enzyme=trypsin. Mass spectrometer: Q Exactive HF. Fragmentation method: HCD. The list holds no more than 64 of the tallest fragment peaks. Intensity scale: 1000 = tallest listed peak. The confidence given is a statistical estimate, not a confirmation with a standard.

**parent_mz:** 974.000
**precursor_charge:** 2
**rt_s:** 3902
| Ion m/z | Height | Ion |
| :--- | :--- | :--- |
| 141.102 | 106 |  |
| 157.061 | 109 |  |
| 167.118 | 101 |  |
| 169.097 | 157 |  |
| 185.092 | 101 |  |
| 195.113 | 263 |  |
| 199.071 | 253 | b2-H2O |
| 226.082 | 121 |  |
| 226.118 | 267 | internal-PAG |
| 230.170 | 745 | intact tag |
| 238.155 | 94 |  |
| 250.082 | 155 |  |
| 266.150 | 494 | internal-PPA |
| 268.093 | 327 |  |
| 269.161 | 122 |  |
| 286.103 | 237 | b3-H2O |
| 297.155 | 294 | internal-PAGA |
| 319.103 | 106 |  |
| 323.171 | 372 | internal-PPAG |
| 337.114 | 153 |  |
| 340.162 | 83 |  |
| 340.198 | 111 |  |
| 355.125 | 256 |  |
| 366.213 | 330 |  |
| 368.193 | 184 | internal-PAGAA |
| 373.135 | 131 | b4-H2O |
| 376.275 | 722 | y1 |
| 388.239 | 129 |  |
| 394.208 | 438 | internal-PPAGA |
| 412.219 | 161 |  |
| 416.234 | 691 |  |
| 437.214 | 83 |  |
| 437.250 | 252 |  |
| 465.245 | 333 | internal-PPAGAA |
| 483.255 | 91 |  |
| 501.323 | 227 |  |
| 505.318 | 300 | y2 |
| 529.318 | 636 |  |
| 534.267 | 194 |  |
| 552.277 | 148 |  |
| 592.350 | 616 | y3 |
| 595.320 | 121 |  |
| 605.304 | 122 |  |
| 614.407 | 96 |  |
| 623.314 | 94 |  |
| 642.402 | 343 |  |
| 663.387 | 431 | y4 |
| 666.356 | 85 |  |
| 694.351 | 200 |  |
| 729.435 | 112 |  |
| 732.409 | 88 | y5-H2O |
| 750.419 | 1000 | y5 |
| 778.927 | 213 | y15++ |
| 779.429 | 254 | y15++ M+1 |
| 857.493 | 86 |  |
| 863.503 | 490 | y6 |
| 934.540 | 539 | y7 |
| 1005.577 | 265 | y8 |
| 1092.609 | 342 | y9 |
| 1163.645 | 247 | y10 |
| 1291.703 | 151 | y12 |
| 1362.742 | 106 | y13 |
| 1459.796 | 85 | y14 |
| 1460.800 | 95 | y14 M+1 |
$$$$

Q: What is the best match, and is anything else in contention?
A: (ac)-SSSSPPAGAASAAISASEK(tmt)
Confidence: almost certain, 99%
Next best: none

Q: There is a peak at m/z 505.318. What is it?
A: The signal at m/z 505.318 corresponds to y2, namely the last 2 residues (EK), charge 1+.

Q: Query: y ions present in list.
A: y1, y2, y3, y4, y5, y6, y7, y8, y9, y10, y12, y13, y14 and y15.